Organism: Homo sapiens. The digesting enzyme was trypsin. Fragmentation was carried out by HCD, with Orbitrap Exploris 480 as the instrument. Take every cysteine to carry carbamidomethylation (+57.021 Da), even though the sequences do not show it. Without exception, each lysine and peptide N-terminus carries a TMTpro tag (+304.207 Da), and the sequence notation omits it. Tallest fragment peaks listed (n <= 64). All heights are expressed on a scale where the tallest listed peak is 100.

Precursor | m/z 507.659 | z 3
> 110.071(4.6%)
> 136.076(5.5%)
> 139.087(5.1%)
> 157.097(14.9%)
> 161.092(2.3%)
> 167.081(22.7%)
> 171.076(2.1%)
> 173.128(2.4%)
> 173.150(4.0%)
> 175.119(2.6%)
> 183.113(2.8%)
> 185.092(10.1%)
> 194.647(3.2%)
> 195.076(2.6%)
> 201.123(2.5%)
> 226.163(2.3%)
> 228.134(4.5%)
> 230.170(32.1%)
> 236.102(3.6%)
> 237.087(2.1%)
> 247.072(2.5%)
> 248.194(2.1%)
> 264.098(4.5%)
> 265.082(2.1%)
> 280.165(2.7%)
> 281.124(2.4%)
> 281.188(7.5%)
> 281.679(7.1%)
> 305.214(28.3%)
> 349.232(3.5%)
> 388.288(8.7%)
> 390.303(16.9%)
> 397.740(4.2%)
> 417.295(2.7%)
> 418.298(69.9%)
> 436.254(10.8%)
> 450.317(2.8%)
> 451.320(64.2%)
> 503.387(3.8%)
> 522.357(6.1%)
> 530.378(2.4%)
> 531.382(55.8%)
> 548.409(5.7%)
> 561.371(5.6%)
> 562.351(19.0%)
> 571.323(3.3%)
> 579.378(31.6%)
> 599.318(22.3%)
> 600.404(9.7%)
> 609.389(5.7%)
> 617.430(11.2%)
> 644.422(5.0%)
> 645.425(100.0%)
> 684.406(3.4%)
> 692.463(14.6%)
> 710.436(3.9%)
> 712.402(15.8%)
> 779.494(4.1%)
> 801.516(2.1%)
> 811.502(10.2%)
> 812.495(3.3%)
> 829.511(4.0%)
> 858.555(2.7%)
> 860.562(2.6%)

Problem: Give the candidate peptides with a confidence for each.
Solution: LLNPSLQK
How sure: 99%

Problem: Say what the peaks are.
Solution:
y1	451.320
y1^2	226.163
y2	579.378
y3	692.463
y4	779.494
b1	418.298
b2	531.382
b3	645.425
b5	829.511
y2-18	561.371
y2-17	562.351
y2-17^2	281.679
b5-18	811.502
a1	390.303
a2	503.387
a3	617.430
a5	801.516
internal PS-28	157.097
internal PS-18	167.081
internal SL-28	173.128
internal SL-18	183.113
internal PS	185.092
internal SL	201.123
internal LN	228.134
tag ion	305.214